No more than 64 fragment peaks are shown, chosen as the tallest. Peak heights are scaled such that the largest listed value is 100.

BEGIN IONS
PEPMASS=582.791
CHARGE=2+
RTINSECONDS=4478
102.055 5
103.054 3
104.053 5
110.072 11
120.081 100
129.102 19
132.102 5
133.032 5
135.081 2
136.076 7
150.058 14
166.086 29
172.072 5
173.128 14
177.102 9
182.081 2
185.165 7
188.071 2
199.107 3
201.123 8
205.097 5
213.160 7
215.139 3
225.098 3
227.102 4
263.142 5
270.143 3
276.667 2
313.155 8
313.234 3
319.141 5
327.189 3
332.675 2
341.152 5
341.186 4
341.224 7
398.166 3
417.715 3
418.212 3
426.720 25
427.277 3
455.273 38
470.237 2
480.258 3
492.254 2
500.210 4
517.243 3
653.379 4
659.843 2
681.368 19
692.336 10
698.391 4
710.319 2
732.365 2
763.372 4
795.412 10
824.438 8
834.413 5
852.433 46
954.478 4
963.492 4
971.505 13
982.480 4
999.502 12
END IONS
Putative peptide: RAINPENGFF [very strong]
PTMs: none
Elemental formula: C53H77N15O15
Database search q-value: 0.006
Observed mass: 1163.567 Da
Stretches of unproven order: R1-N4
Fragment annotation: E immonium = 102.055, F immonium = 120.081, y1 = 166.086, int. NG = 172.072, int. GF-CO = 177.102, int. PE-CO = 199.107, int. GF = 205.097, int. PE = 227.102, b5++ = 276.667, y2 = 313.155, a3 = 313.234, int. NGF = 319.141, b6-NH3++ = 332.675, b6++ = 341.186, int. PENG = 398.166, b8-H2O++ = 417.715, b8++ = 426.720, a4 = 427.277, b4 = 455.273, b6 = 681.368, y6 = 710.319, b7 = 795.412, a8 = 824.438, b8 = 852.433, a9 = 971.505, b9-NH3 = 982.480, b9 = 999.502

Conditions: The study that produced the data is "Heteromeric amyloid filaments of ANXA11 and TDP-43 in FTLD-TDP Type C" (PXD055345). The biological source of the sample is Homo sapiens. Proteolytic enzyme: chymotrypsin. Peptides were fragmented with HCD and the spectra were recorded on Q Exactive Plus.